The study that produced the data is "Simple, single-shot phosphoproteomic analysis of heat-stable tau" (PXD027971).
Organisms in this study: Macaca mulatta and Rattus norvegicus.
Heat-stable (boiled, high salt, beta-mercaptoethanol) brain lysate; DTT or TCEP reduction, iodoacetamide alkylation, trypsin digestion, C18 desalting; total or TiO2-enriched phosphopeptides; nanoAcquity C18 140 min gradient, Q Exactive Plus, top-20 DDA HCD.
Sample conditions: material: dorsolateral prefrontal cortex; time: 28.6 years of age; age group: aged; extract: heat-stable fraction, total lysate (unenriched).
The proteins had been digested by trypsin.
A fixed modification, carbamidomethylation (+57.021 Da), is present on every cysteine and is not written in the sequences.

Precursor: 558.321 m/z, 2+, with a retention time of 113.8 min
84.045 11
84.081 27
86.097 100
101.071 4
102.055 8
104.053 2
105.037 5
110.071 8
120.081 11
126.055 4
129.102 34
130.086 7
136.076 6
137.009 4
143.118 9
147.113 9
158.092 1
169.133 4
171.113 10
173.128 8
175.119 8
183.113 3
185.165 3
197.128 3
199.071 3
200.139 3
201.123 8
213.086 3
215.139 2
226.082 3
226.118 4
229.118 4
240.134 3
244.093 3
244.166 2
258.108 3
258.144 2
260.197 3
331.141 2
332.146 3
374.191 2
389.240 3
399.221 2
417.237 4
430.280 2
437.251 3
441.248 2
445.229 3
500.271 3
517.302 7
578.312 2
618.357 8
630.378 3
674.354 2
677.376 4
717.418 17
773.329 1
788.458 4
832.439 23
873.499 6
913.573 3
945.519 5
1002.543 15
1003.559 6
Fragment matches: {"86.097": "immonium L/I", "129.102": "y1-H2O", "84.081": "immonium K-NH3", "832.439": "y7", "717.418": "y6", "1002.543": "y9", "84.045": "immonium E-H2O", "171.113": "b2", "147.113": "y1", "143.118": "a2", "102.055": "immonium E", "173.128": "internal SL-CO", "201.123": "internal SL", "517.302": "y4", "130.086": "y1-NH3", "945.519": "y8", "101.071": "immonium Q", "229.118": "internal IN[+0.9840]", "260.197": "y2", "389.240": "y3", "500.271": "y4-NH3", "258.108": "internal QE", "630.378": "y5", "183.113": "internal SL-H2O", "399.221": "b4"}
What it could be:
1. LGIN[+0.9840]SLQELK: 99%
Mods: deamidation on N4
Explained intensity: 69%
Precursor neutral mass: 1114.627 Da
Order not shown by the fragments: none